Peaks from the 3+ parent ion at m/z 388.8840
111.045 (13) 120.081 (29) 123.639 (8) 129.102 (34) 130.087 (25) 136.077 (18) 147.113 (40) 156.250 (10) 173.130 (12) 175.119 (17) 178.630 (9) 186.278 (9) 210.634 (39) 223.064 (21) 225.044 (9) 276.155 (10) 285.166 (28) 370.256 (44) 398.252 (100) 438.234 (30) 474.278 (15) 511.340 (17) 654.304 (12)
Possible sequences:
* RGALLSESGFK (prob. 99%)
Precursor error: +0.3 ppm
Cleavages seen: 5 of 10
Species: Bacillus subtilis
Precursor neutral mass: 1163.630 Da
Stretches of unproven order: R1-A3, S6-E7, S8-F10
Explained peaks: 398.252 b4, 370.256 a4, 147.113 y1, 129.102 y1-H2O, 438.234 y4, 120.081 imm(F), 285.166 b3, 130.087 y1-NH3, 511.340 b5, 654.304 y6

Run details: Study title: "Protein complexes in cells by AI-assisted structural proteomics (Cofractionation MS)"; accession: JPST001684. Sample species: Bacillus subtilis subsp. subtilis str. 168. Conditions of this sample: strain: 168. Digested with trypsin. MS/MS acquired on Q Exactive.